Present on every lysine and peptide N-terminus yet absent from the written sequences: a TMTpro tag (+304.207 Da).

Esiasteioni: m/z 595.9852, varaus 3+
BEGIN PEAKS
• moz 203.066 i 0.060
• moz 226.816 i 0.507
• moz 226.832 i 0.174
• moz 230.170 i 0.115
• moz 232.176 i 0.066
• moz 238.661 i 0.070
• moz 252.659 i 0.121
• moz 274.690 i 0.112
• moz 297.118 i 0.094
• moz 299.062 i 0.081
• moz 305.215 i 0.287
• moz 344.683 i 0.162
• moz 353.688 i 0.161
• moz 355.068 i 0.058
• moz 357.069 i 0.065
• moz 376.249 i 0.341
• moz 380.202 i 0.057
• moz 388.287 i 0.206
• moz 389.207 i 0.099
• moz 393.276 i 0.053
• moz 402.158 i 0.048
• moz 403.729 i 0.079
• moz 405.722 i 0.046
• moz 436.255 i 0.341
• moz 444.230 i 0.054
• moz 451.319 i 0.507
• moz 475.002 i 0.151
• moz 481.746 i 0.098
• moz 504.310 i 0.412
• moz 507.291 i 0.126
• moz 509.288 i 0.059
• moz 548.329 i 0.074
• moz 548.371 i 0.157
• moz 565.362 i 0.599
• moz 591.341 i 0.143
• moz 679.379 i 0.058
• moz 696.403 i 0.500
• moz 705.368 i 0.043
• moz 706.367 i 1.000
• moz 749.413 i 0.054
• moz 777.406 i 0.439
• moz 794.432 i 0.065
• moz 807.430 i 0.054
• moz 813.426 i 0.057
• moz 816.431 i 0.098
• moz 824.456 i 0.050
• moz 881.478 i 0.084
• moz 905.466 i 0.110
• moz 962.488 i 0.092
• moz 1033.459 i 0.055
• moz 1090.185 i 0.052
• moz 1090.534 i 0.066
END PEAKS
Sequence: AQSDAQGQMNK
Reliability: 99%
PTMs: only the fixed ones | Formula: C61[13C]14H126N18[15N]4O25S | Error: +0.1 ppm | Observed mass: 1784.934 Da
Fragment annotation: internal SD = 203.066; whole tag = 305.215; b1+ = 376.249; internal QSDA = 402.158; y1+ = 451.319; b2+ = 504.310; y2-NH3+ = 548.329; y2+ = 565.362; b3+ = 591.341; y3-NH3+ = 679.379; y3+ = 696.403; b4+ = 706.367; a5+ = 749.413; b5+ = 777.406; y4-NH3+ = 807.430; y4+ = 824.456; y5+ = 881.478; b6+ = 905.466; b7+ = 962.488; b8+ = 1090.534

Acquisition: Enzyme: trypsin. Spectrometer: Orbitrap Fusion Lumos.